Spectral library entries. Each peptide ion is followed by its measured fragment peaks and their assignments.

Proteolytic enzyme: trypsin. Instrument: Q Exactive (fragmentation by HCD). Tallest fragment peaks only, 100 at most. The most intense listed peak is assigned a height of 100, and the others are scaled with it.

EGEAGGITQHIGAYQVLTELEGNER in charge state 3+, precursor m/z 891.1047
120.081;2
129.102;2
130.050;4
136.076;27 [imm. Y]
143.118;3 [internal GI-28]
147.112;3
159.092;13
169.061;6 [b2-18]
171.113;3 [internal GI]
173.128;2
175.119;6 [y1]
187.071;10 [b2]
188.070;3
197.128;3
199.180;4
201.086;3 [internal EA]
205.098;3
212.102;4 [internal TQ-18]
213.158;3 [internal VL]
228.134;6 [internal QV]
230.113;3 [internal TQ]
231.098;5 [internal TE]
242.150;3 [internal IGA]
258.106;3 [internal GEA]
270.108;5
271.177;3
279.135;3
282.180;3
292.129;15 [internal YQ]
298.103;13 [b3-18]
316.114;15 [b3]
323.134;10
329.182;3 [internal GGIT]
367.172;3 [internal TQH]
369.139;6 [b4-18]
387.150;4 [b4]
418.204;4 [y3]
426.161;5 [b5-18]
475.227;45 [y4]
483.181;13 [b6-18]
499.317;4
599.307;4
604.266;40 [y5]
628.299;4
633.296;4
645.319;6
646.320;20
681.406;4
701.343;6
707.385;5
717.352;57 [y6]
738.844;4
748.343;4 [b15-17^2]
756.859;14 [b15^2]
758.382;4
759.402;12
778.404;5
792.370;4
797.888;4 [b16-17^2]
806.389;13 [b16^2]
846.394;48 [y7]
899.436;13
914.961;10 [y16^2]
923.526;4
947.443;100 [y8]
970.496;5
998.503;11
1029.524;10 [y18^2]
1043.518;5
1060.525;63 [y9]
1069.537;5
1114.559;4 [y20^2]
1126.578;5
1132.533;5 [b12-18]
1133.544;6 [b12-18+i]
1143.061;19
1143.578;19
1144.558;5
1159.608;33 [y10]
1178.592;10 [y22^2]
1203.576;18 [b13-18]
1287.654;12 [y11]
1384.655;10 [b14]
1494.705;12 [b15-18]
1578.766;24 [y14]
1691.841;9 [y15]
Posterior probability: 99%